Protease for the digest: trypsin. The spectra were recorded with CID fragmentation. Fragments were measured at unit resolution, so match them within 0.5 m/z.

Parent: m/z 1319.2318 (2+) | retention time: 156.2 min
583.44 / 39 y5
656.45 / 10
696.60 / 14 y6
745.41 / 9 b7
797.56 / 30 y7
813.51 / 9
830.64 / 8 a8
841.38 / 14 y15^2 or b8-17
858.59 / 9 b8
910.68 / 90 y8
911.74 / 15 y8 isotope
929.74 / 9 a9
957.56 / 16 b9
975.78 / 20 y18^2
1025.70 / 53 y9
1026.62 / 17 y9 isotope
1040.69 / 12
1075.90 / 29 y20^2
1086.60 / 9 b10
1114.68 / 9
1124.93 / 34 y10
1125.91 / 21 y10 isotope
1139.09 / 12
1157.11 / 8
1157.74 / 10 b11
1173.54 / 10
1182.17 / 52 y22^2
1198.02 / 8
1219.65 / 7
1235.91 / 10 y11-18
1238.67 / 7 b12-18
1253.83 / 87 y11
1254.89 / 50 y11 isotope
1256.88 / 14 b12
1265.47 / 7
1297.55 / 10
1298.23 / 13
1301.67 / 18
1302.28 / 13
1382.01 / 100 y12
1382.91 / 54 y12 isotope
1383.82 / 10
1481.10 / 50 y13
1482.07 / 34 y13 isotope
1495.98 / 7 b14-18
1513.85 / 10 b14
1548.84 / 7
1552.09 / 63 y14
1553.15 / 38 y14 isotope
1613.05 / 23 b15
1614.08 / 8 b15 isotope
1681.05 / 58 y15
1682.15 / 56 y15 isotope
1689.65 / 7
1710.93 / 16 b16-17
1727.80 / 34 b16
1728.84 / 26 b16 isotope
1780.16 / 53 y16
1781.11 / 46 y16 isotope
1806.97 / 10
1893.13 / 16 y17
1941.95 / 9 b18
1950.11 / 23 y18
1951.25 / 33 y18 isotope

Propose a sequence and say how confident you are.
C[Carbamidomethyl]DVIAEGIVEAVKEVDLTLPLVVR
Confidence in the match: 0.99

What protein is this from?
Succinate--CoA ligase [ADP-forming] subunit beta (sucC, A6QGE5), residues 325 to 348.

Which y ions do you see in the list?
y5, y6, y7, y8, y9, y10, y11, y12, y13, y14, y15, y16, y17, y18, y20 and y22.

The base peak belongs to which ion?
The identity of the m/z 1382.01 peak is y12: the last 12 residues (KEVDLTLPLVVR), charge 1+.

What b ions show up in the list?
b7, b8, b9, b10, b11, b12, b14, b15, b16 and b18.